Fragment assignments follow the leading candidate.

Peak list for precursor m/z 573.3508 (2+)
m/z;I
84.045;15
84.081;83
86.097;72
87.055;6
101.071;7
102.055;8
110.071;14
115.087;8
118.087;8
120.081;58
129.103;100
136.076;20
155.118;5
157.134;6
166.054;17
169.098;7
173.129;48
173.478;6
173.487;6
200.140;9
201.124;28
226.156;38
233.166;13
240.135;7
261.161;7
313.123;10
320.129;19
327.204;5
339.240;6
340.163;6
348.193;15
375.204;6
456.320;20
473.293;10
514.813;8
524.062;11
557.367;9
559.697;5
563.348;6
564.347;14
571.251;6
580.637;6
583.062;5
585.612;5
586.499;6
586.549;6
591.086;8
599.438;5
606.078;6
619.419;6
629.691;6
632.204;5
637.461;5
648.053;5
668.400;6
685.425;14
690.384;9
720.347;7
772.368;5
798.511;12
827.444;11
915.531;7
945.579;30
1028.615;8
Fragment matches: 118.087 y1; 456.320 y4; 557.367 y5; 685.425 y6; 798.511 y7; 945.579 y8; 473.293 y8²⁺; 201.124 b2; 348.193 b3; 690.384 b6; 915.531 b8; 1028.615 b9; 514.813 b9²⁺; 668.400 y6-NH3; 173.129 a2; 564.347 p-H2O²⁺; 226.156 int(PK); 233.166 int(LF-CO); 261.161 int(LF); 327.204 int(TPK); 339.240 int(PKI); 84.045 imm. Q-NH3; 84.081 imm. K-NH3; 86.097 imm. L/I; 101.071 imm. Q; 120.081 imm. F
Leading candidate: SLFLQTPKIV (confidence 0.99)
Modifications: none
Chemical formula: C55H92N12O14
Calculated monoisotopic mass: 1144.6856 Da
Share of listed intensity explained: 59%
Backbone bonds with an ion: 7 of 9
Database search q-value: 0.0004
From protein: L-lactate dehydrogenase B chain (LDHB, P07195)
Position in protein: 70-79
Species: Homo sapiens
Order taken from the database: S1-L2, P7-K8

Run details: Sample origin: Homo sapiens. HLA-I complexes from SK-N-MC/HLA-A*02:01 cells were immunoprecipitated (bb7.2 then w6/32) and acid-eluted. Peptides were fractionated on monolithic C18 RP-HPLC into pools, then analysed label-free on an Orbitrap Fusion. The sample: run type: fraction series; strain: SK-N-MC expressing HLA-A*02:01; material: cells; health: Ewing sarcoma; treatment: interferon gamma; dose: 100 IU/mL; time: 24 h; extract: HLA class I peptides (bb7.2 immunoprecipitation); fraction: 8. The peptides were measured without protease digestion. Instrument = Orbitrap Fusion; fragmentation = HCD.